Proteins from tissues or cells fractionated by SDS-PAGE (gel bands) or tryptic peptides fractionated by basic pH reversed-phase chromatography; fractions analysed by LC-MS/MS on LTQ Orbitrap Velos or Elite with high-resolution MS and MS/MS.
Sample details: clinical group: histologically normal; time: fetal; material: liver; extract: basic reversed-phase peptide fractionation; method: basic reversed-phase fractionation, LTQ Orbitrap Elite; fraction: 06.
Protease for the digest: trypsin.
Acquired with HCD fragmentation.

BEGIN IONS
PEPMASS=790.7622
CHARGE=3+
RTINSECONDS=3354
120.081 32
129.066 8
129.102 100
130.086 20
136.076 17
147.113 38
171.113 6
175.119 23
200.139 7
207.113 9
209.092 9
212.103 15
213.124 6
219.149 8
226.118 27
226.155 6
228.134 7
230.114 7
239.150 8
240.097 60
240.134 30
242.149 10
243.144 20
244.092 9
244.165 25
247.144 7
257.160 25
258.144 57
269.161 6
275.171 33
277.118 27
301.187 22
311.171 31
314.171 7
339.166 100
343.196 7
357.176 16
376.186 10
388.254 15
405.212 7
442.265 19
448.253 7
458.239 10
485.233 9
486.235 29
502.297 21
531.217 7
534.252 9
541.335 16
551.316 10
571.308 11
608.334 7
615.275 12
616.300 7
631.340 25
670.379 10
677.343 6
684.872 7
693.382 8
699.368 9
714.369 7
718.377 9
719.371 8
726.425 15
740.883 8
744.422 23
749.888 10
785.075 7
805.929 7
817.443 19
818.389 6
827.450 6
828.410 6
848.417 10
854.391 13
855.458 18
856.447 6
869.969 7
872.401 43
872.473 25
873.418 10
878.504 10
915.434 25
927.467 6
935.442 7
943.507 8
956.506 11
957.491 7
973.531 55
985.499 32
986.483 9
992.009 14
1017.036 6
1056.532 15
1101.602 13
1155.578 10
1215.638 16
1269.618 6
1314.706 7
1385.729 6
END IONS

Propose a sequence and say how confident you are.
[-17.0265]-QQVFEKELAVNKTQLENIQK (almost certain)

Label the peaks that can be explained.
| m/z | ion |
|---|---|
| 120.081 | imm F |
| 129.102 | y(1)-H2O |
| 130.086 | y(1)-NH3 |
| 147.113 | y(1) |
| 171.113 | internal AV |
| 200.139 | internal QV-CO |
| 212.103 | a(2) |
| 219.149 | internal VF-CO |
| 228.134 | internal QV |
| 230.114 | internal TQ |
| 240.097 | b(2) |
| 242.149 | internal QL |
| 243.144 | y(4)-NH3++ |
| 244.092 | internal EN |
| 247.144 | internal VF |
| 257.160 | y(2)-H2O |
| 258.144 | y(2)-NH3 |
| 275.171 | y(2) |
| 277.118 | internal FE |
| 311.171 | a(3) |
| 314.171 | internal ELA |
| 339.166 | b(3) |
| 343.196 | internal TQL |
| 357.176 | internal LEN |
| 376.186 | internal VFE |
| 388.254 | y(3) |
| 405.212 | internal FEK |
| 442.265 | internal KELA |
| 458.239 | a(4) |
| 485.233 | internal QLEN |
| 486.235 | b(4) |
| 502.297 | y(4) |
| 534.252 | internal FEKE |
| 551.316 | y(9)++ |
| 608.334 | y(10)++ |
| 615.275 | b(5) |
| 631.340 | y(5) |
| 684.872 | y(12)-NH3++ |
| 693.382 | y(12)++ |
| 699.368 | b(12)++ |
| 726.425 | y(6)-H2O |
| 740.883 | b(13)-H2O++ |
| 744.422 | y(6) |
| 749.888 | b(13)++ |
| 785.075 | precursor-NH3+++ |
| 805.929 | y(14)-NH3++ |
| 854.391 | b(7)-H2O |
| 855.458 | y(7)-NH3 |
| 872.401 | b(7) |
| 872.473 | y(7) |
| 878.504 | y(15)++ |
| 956.506 | y(8)-NH3 |
| 973.531 | y(8) |
| 985.499 | b(8) |
| 992.009 | b(17)++ |
| 1056.532 | b(9) |

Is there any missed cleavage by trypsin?
Yes, 2: after K6 and K12.